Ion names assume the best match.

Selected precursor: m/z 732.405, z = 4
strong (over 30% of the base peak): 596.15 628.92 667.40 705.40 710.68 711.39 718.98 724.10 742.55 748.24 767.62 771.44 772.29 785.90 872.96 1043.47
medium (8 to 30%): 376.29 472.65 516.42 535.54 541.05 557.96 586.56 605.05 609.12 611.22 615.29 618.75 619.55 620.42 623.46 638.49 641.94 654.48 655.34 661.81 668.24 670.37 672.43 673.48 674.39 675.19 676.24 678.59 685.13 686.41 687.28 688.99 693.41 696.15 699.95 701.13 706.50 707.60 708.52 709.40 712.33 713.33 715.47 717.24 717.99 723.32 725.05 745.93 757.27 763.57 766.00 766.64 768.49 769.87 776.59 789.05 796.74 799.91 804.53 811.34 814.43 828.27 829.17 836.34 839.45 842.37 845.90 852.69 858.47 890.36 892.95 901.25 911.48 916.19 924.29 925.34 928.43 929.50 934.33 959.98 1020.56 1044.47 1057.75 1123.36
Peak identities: 615.29: y5 | 686.41: y6 | 814.43: y7 | 928.43: y8 | 1043.47: y9 | 672.43: b3 | 711.39: b10^2+ | 767.62: b11^2+ | 892.95: b13^2+ | 667.40: b15^3+ | 705.40: b16^3+ | 771.44: b18^3+ | 516.42: y4 or a2 | 628.92: y11^2+ or b14^3+ | 929.50: y8 13C | 1044.47: y9 13C
Peptide candidates:
- [+229.1629]-QWQLSHAQVLLHNVDNQAVLLDR (confidence 0.99)
PTMs: a TMT 6/10/11-plex tag on the N-terminus | Monoisotopic mass: 2925.5776 Da | Backbone bonds with an ion: 9 of 22 | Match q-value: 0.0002 | Source protein: Nesprin-3 (Syne3, Q4FZC9) | Residues: 150-172 | Protein's organism: Mus musculus | Stretches of unproven order: Q1-Q3, L4-L10, H12-N13, V19-R23

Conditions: The sample originates from Mus musculus. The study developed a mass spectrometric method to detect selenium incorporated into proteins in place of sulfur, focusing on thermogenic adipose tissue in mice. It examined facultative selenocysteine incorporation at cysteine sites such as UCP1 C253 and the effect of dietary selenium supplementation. The digestion used trypsin. Measured on LTQ Orbitrap Velos (CID). Low-resolution MS/MS; allow 0.5 m/z on fragment masses.